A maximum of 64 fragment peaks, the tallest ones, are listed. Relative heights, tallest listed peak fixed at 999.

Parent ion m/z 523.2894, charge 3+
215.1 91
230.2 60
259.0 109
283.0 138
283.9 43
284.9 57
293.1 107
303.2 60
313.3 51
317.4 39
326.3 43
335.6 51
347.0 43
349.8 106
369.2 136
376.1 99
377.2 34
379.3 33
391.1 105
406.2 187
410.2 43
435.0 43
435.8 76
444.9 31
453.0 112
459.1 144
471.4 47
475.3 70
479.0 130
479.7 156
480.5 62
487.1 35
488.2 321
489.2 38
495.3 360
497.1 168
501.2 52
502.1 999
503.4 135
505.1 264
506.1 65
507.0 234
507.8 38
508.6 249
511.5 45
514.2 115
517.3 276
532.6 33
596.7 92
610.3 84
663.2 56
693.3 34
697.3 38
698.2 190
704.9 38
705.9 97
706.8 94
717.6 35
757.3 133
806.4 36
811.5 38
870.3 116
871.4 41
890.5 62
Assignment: (tmt)-SGNPLLM(ox)LQGHR (confidence 99%)
Mods: a TMT 6/10/11-plex tag on the N-terminus and oxidation on M7 | Chemical formula: C64[13C]4H115N20[15N]O19S | Matched intensity: 29% | Backbone bonds with an ion: 7 of 11 | Species: Saccharomyces cerevisiae | Residues whose order the peaks leave open: S1-N3, P4-L5, G10-H11
Fragment ions: y3 at 369.2, y6^2 at 379.3, b6^2 at 406.2, y7^2 at 435.8, b7^2 at 479.7, b3 at 488.2, b3 M+1 at 489.2, y4 at 497.1, prec-H2O^3 at 517.3, y5 at 610.3, b11^2 at 697.3, b5 at 698.2, y6 at 757.3, b6 at 811.5, y7 at 870.3, y7 M+1 at 871.4

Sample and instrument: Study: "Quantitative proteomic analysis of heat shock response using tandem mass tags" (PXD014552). Sample source (organism): Saccharomyces cerevisiae. Yeast proteome changes during the heat shock response were quantified with TMT 2-plex labelling to assess the precision of peptide-level quantitation using multinotch MS3. Each labelled mix combines two conditions, was fractionated by basic-pH reversed-phase chromatography, and was analysed as a series of fractions; three such experiments were run. Sample details: run type: fraction series; method: TMT 2-plex, multinotch SPS-MS3, Orbitrap Fusion; fraction: super-fraction 12. Fragment m/z values are accurate only to about 0.5.